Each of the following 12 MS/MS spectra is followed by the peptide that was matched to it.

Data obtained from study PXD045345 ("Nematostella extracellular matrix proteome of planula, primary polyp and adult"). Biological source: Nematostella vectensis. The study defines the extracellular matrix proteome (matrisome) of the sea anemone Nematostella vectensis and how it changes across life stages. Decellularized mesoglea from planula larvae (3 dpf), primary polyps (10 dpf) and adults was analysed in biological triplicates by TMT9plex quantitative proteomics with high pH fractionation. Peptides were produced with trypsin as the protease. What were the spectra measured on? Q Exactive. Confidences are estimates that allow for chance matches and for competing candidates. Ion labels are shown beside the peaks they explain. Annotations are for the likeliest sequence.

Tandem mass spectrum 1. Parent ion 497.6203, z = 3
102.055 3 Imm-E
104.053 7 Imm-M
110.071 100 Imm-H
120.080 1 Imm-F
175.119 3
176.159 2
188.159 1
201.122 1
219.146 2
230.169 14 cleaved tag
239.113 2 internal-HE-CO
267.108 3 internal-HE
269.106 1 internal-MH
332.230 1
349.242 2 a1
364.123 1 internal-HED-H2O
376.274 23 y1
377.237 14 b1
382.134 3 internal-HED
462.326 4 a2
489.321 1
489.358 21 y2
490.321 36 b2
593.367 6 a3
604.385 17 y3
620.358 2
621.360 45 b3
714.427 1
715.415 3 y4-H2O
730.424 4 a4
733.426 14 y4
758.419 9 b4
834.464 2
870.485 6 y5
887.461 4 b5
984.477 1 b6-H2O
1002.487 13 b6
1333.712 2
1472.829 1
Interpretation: [TMT6plex]-FLMHEDIK[TMT6plex]
Assignment confidence: 99%
Other candidates: none close
Mods: a TMT 6/10/11-plex tag on the N-terminus and a TMT 6/10/11-plex tag on K8
Theoretical neutral mass: 1489.8369 Da
Explained intensity: 95%
Bonds covered: 7 of 7
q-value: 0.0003
Species: Nematostella vectensis
Neutral mass: 1489.839 Da

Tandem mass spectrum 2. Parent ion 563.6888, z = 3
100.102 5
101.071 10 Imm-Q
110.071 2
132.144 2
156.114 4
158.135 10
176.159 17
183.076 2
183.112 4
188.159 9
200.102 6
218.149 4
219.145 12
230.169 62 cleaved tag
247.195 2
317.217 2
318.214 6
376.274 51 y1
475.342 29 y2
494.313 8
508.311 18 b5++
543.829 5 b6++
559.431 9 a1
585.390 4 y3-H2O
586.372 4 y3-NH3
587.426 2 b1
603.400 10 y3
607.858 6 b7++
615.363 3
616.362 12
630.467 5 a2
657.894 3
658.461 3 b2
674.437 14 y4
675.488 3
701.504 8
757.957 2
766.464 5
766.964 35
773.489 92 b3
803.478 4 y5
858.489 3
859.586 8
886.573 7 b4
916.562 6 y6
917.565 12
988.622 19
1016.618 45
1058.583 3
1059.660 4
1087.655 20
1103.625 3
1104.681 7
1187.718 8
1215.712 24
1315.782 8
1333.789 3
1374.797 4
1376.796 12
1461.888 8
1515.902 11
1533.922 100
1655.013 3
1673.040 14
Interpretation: [TMT6plex]-K[TMT6plex]ADLEAQVK[TMT6plex]
Assignment confidence: 99%
Other candidates: none close
Mods: a TMT 6/10/11-plex tag on the N-terminus, a TMT 6/10/11-plex tag on K1 and a TMT 6/10/11-plex tag on K9
Theoretical neutral mass: 1688.0441 Da
Explained intensity: 41%
Bonds covered: 8 of 8
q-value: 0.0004
Species: Nematostella vectensis
Neutral mass: 1688.045 Da

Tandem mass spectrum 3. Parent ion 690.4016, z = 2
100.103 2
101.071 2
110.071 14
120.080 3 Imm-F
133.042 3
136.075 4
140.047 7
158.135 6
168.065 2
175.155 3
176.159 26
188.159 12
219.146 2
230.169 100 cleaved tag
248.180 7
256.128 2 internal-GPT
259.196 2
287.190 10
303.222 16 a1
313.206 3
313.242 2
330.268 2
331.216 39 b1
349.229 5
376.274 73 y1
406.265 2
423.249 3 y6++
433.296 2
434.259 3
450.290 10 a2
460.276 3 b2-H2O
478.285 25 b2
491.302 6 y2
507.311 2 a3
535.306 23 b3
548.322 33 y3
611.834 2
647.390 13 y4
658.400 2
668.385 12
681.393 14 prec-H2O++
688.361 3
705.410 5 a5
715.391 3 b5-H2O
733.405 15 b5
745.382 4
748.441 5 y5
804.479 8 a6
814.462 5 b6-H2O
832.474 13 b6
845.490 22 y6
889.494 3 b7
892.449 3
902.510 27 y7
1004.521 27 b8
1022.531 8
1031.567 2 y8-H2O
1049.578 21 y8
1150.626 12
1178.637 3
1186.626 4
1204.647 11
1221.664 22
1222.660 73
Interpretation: [TMT6plex]-TFGPTVGDK[TMT6plex]
Assignment confidence: 99%
Other candidates: none close
Mods: a TMT 6/10/11-plex tag on the N-terminus and a TMT 6/10/11-plex tag on K9
Theoretical neutral mass: 1378.7862 Da
Explained intensity: 65%
Bonds covered: 8 of 8
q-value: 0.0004
Species: Nematostella vectensis
Neutral mass: 1378.789 Da

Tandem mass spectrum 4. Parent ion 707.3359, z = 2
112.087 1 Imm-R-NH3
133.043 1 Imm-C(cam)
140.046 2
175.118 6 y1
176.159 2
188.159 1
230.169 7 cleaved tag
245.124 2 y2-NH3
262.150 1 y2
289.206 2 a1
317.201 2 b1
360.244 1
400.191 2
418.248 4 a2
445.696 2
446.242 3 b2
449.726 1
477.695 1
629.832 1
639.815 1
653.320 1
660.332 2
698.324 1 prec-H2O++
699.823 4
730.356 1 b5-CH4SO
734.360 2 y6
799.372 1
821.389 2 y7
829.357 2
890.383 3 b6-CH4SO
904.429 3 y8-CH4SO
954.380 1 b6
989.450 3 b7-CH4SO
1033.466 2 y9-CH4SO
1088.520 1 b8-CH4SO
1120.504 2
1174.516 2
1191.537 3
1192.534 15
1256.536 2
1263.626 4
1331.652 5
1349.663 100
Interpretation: [TMT6plex]-SEM[Oxidation]SNC[Carbamidomethyl]VVSR
Assignment confidence: 90%
Other candidates: none close
Mods: a TMT 6/10/11-plex tag on the N-terminus, oxidation on M3 and carbamidomethylation on C6
Theoretical neutral mass: 1412.6591 Da
Explained intensity: 24%
Bonds covered: 7 of 9
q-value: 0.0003
Species: Nematostella vectensis
Neutral mass: 1412.657 Da

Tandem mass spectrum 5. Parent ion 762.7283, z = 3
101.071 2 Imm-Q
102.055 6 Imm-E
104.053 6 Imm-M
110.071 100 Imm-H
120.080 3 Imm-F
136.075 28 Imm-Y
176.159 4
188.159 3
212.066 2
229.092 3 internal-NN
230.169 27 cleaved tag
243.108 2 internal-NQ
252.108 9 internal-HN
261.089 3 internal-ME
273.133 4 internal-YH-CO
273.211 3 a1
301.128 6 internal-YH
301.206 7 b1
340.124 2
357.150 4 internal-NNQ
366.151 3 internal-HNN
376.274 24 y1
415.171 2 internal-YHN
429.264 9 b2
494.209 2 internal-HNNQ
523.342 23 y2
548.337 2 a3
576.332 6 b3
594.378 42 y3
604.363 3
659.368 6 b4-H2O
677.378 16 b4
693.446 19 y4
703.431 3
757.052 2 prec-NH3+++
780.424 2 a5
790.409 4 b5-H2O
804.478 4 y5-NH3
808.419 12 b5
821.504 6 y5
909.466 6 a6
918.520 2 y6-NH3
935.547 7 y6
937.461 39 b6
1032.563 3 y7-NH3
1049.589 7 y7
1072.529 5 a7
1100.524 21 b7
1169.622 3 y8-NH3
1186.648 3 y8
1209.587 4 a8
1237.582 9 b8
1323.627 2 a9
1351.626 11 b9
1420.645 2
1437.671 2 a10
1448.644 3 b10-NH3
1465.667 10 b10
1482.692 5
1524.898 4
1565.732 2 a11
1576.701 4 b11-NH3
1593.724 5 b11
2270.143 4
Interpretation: [TMT6plex]-AQFTMEYHNNQVAFK[TMT6plex]
Assignment confidence: 99%
Other candidates: none close
Mods: a TMT 6/10/11-plex tag on the N-terminus and a TMT 6/10/11-plex tag on K15
Theoretical neutral mass: 2285.1669 Da
Explained intensity: 95%
Bonds covered: 14 of 14
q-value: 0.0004
Species: Nematostella vectensis
Neutral mass: 2285.163 Da

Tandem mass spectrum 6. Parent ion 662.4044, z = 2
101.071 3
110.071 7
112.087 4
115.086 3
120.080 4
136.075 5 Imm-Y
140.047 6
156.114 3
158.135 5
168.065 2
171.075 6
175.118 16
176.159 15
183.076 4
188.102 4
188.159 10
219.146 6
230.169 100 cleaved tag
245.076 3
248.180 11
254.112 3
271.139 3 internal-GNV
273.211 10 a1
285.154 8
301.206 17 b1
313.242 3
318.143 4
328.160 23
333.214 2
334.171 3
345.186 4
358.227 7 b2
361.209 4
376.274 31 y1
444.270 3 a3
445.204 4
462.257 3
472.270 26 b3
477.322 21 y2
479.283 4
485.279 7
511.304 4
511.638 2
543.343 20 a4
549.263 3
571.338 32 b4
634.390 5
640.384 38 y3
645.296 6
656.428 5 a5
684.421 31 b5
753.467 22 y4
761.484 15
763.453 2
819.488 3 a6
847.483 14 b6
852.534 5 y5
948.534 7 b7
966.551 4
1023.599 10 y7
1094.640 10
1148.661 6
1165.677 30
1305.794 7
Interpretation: [TMT6plex]-AGNVIYTK[TMT6plex]
Assignment confidence: 99%
Other candidates: none close
Mods: a TMT 6/10/11-plex tag on the N-terminus and a TMT 6/10/11-plex tag on K8
Theoretical neutral mass: 1322.7964 Da
Explained intensity: 60%
Bonds covered: 7 of 7
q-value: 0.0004
Species: Nematostella vectensis
Neutral mass: 1322.794 Da

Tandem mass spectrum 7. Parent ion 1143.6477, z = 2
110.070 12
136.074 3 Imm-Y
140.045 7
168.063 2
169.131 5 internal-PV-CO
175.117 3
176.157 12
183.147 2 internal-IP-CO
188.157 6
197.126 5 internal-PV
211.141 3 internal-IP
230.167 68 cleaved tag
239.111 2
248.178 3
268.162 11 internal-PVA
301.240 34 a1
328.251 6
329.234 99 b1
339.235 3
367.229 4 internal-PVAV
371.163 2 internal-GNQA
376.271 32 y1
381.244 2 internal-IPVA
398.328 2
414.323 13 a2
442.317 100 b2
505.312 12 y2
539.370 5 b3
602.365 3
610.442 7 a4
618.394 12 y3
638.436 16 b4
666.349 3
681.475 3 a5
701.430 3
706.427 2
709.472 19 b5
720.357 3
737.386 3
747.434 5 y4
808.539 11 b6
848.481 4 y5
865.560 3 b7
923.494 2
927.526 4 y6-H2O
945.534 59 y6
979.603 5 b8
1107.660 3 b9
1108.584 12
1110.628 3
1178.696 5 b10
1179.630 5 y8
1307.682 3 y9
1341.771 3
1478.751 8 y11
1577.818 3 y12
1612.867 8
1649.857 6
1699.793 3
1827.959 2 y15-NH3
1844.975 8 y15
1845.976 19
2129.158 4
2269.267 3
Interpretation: [TMT6plex]-VIPVAVGNQAYPTELEK[TMT6plex]
Assignment confidence: 99%
Other candidates: none close
Mods: a TMT 6/10/11-plex tag on the N-terminus and a TMT 6/10/11-plex tag on K17
Theoretical neutral mass: 2285.3037 Da
Explained intensity: 81%
Bonds covered: 16 of 16
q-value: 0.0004
Species: Nematostella vectensis
Neutral mass: 2285.281 Da

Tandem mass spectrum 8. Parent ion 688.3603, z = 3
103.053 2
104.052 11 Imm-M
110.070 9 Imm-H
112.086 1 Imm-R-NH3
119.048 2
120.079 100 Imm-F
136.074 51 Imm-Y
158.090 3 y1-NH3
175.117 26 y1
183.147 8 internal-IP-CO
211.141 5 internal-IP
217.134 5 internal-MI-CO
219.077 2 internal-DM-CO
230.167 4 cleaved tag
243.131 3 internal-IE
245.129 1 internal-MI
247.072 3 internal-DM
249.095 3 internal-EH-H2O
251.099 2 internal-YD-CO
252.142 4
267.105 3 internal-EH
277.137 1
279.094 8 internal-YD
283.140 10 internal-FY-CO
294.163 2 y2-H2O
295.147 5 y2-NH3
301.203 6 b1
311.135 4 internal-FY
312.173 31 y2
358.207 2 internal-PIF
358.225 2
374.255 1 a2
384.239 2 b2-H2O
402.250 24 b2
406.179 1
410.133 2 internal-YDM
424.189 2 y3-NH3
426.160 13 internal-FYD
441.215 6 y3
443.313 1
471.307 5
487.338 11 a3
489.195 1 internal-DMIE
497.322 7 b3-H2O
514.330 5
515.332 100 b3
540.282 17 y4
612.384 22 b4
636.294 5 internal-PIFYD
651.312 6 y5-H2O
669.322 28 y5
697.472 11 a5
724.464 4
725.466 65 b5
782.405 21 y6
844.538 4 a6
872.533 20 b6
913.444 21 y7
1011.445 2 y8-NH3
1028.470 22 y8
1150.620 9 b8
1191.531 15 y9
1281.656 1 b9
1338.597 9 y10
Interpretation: [TMT6plex]-ATIPIFYDMIEVEHR
Assignment confidence: 99%
Other candidates: none close
Mods: a TMT 6/10/11-plex tag on the N-terminus
Theoretical neutral mass: 2062.0760 Da
Explained intensity: 97%
Bonds covered: 14 of 14
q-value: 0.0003
Species: Nematostella vectensis
Neutral mass: 2062.059 Da

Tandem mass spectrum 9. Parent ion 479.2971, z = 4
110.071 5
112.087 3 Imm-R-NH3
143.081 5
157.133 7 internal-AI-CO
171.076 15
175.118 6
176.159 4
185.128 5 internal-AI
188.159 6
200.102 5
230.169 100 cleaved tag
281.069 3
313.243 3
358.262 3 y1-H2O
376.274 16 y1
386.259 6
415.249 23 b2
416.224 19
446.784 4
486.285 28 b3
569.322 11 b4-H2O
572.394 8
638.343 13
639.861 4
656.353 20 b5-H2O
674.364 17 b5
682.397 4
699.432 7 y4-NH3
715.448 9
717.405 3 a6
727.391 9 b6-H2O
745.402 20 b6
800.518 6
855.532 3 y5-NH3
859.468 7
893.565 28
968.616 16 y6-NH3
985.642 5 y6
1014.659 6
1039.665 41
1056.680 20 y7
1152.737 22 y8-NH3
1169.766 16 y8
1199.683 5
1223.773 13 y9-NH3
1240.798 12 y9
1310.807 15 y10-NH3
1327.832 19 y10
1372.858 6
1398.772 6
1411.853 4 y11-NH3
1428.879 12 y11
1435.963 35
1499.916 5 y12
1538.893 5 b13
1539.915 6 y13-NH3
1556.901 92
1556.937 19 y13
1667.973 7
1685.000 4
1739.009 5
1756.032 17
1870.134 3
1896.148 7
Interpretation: [TMT6plex]-QGATSAIALRPSRK[TMT6plex]
Assignment confidence: 99%
Other candidates: none close
Mods: a TMT 6/10/11-plex tag on the N-terminus and a TMT 6/10/11-plex tag on K14
Theoretical neutral mass: 1913.1576 Da
Explained intensity: 54%
Bonds covered: 9 of 13
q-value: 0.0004
Species: Nematostella vectensis
Neutral mass: 1913.159 Da

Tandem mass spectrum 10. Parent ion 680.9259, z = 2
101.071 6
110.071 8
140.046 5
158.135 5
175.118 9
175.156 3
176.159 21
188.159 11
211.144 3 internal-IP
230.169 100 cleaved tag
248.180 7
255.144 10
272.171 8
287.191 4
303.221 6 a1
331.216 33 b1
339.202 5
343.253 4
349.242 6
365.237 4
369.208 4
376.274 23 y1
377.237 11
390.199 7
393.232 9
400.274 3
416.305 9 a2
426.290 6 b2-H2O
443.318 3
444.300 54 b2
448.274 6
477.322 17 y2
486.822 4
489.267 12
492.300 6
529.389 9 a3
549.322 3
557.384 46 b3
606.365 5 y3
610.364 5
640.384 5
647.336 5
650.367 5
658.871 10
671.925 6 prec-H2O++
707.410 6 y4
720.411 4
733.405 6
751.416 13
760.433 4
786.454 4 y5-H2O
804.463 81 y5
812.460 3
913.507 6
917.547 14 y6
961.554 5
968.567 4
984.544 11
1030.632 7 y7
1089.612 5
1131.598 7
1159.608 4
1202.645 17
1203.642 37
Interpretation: [TMT6plex]-TIIPTETK[TMT6plex]
Assignment confidence: 99%
Other candidates: none close
Mods: a TMT 6/10/11-plex tag on the N-terminus and a TMT 6/10/11-plex tag on K8
Theoretical neutral mass: 1359.8379 Da
Explained intensity: 56%
Bonds covered: 7 of 7
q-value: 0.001
Species: Nematostella vectensis
Neutral mass: 1359.837 Da

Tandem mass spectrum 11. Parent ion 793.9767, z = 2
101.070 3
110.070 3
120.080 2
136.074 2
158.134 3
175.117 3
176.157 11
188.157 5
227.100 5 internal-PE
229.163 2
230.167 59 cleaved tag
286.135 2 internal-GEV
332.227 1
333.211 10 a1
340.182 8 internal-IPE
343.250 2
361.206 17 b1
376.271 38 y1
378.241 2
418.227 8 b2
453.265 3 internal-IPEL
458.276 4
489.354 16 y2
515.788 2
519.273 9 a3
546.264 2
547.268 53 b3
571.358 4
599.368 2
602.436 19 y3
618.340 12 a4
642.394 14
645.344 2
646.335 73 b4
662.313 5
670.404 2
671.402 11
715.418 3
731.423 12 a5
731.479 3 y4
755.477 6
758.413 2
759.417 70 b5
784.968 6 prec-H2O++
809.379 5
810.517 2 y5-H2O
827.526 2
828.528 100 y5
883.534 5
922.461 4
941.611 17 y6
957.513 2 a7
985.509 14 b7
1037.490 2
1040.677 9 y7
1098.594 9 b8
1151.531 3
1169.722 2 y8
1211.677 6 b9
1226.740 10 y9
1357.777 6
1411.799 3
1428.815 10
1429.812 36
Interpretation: [TMT6plex]-MGEVIPELLK[TMT6plex]
Assignment confidence: 99%
Other candidates: none close
Mods: a TMT 6/10/11-plex tag on the N-terminus and a TMT 6/10/11-plex tag on K10
Theoretical neutral mass: 1585.9519 Da
Explained intensity: 78%
Bonds covered: 9 of 9
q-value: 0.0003
Neutral mass: 1585.939 Da

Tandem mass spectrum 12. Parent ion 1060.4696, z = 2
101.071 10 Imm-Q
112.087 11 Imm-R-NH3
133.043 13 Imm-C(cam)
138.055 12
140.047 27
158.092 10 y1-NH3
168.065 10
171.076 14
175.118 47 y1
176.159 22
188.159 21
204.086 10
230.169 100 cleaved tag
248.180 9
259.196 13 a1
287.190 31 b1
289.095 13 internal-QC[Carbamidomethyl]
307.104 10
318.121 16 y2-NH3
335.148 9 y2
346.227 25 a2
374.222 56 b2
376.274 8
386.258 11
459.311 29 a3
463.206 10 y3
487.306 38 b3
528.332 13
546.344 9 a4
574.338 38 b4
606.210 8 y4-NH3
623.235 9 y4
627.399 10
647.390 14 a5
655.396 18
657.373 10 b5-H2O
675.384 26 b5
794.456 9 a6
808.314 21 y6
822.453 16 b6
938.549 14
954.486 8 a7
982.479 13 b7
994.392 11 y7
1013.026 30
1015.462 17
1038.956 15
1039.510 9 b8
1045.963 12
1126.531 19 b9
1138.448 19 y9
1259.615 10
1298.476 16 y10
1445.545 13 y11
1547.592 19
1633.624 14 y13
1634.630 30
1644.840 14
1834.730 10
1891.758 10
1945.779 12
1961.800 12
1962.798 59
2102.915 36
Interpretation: [TMT6plex]-GSLSTFC[Carbamidomethyl]GSWGQC[Carbamidomethyl]QC[Carbamidomethyl]R
Assignment confidence: 99%
Other candidates: none close
Mods: a TMT 6/10/11-plex tag on the N-terminus, carbamidomethylation on C7, carbamidomethylation on C13 and carbamidomethylation on C15
Theoretical neutral mass: 2118.9237 Da
Explained intensity: 59%
Bonds covered: 14 of 15
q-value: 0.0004
Species: Nematostella vectensis
Neutral mass: 2118.925 Da